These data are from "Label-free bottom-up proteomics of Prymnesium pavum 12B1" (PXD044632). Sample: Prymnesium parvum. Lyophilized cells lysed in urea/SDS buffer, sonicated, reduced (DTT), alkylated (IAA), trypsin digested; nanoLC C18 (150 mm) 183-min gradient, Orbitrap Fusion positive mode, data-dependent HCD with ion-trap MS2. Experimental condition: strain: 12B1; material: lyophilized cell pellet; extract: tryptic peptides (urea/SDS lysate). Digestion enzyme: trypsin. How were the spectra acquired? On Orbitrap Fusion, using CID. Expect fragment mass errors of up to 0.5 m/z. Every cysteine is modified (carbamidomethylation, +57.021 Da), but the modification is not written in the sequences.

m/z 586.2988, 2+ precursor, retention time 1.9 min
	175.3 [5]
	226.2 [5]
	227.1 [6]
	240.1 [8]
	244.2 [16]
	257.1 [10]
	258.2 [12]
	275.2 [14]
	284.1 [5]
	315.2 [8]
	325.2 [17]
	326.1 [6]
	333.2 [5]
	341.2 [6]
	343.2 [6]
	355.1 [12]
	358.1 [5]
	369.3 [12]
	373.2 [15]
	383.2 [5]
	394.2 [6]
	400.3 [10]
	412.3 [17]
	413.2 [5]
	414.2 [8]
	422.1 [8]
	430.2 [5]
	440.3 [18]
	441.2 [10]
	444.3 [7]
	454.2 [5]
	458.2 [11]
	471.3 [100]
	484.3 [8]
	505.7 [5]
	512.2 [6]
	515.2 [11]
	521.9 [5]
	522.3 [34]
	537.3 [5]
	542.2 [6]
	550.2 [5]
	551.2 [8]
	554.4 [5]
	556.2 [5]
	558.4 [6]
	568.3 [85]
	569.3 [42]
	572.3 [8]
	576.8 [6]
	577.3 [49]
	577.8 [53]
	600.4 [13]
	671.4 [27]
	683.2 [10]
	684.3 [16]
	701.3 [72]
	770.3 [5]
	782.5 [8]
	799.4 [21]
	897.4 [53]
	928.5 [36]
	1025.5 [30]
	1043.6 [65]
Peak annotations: 275.2 y2 +QK | 471.3 y4 +PV | 600.4 y5 +E | 671.4 y6 +A | 799.4 y7 +Q | 400.3 y7 2+ | 928.5 y8 +E | 1043.6 y9 +D | 522.3 y9 2+ | 244.2 b2 +KD | 373.2 b3 +E | 572.3 b5 +QA | 701.3 b6 +E | 897.4 b8 +PV | 1025.5 b9 +Q | 257.1 y2-H2O | 258.2 y2-NH3 | 782.5 y7-NH3 | 226.2 b2-H2O | 227.1 b2-NH3 | 355.1 b3-H2O | 484.3 b4-NH3 | 554.4 b5-H2O | 683.2 b6-H2O | 684.3 b6-NH3 | 770.3 a7 | 577.8 p-H2O 2+
Potential peptides:
  KDEQAEPVQK: 0.99
Mods: none; Theoretical neutral mass: 1170.5881 Da; Precursor error: -4.3 ppm; Intensity explained: 60%; Protein match: Uncharacterized protein (AB1Y20_006408, A0AB34J4F5); Residues the ladder does not order: P7-V8